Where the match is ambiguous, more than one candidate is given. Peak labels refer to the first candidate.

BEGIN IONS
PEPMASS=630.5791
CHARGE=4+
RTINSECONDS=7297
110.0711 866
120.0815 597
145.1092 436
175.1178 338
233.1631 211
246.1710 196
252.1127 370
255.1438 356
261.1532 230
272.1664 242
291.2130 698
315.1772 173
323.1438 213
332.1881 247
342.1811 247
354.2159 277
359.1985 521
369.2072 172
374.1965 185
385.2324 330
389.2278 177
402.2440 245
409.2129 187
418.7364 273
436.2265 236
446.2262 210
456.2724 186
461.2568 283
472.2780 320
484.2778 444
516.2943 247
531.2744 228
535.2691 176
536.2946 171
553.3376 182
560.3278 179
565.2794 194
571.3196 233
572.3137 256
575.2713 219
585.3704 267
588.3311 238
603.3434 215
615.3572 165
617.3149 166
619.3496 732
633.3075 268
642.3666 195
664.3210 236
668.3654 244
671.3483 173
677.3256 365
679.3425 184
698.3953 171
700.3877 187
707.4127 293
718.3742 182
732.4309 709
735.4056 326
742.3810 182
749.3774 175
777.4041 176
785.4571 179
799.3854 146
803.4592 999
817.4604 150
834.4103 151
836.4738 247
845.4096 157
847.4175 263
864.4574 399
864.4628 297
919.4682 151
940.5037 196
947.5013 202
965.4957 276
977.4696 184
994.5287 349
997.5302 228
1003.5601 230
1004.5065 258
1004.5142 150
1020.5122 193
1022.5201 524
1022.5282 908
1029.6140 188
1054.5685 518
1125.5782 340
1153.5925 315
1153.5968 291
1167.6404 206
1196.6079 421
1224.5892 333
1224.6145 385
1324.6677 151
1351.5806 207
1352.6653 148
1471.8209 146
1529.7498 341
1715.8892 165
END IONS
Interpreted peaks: y1 +R = 175.1178, y2 +P = 272.1664, y3 +S = 359.1985, y4 +L = 472.2780, y5 +F = 619.3496, y6 +L = 732.4309, y7 +A = 803.4592, y7^2 = 402.2440, y9 +GH = 997.5302, y10 +G = 1054.5685, y11 +L = 1167.6404, b5 = 735.4056, b6 +E = 864.4628, b7 +T = 965.4957, b8 +G = 1022.5282, b9 +M = 1153.5925, b10 +A = 1224.6145, b11 +Q = 1352.6653, y2-NH3 = 255.1438, y3-NH3 = 342.1811, y7-H2O = 785.4571, b2-NH3 = 385.2324, b4-NH3 = 571.3196, b6-NH3 = 847.4175, b7-H2O = 947.5013, b8-H2O = 1004.5142, a8 = 994.5287, a9 = 1125.5782, a10 = 1196.6079, a11 = 1324.6677, internal GGHA = 323.1438, H immonium = 110.0711, F immonium = 120.0815, cleaved tag = 145.1092
Top candidate: [+144.1021]-TRVSFETGMAQLGGHALFLSPR (99%)
Elemental formula: C109[13C]3H179N32[15N]O31S | Error: -14.4 ppm | Intensity explained: 46% | Measured neutral mass: 2518.287 Da

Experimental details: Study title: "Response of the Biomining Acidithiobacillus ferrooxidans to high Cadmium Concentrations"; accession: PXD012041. This sample is of Acidithiobacillus ferrooxidans ATCC 53993 origin. The study asks how the biomining acidophile Acidithiobacillus ferrooxidans ATCC 53993 copes with high cadmium concentrations. Cells grown without cadmium, cells adapted to 100 mM CdSO4 and cells given a 60 min shock in 75 mM CdSO4 were compared by iTRAQ 4-plex quantitative proteomics. The three labelled samples were pooled into one mix, which was injected three times as technical replicates. Sample conditions: strain: ATCC 53993; material: cells; itraq mix: control (114), adapted to 100 mM CdSO4 (115), 60 min shock in 75 mM CdSO4 (116). Cleavage enzyme: trypsin. The measurements were made on TripleTOF 5600.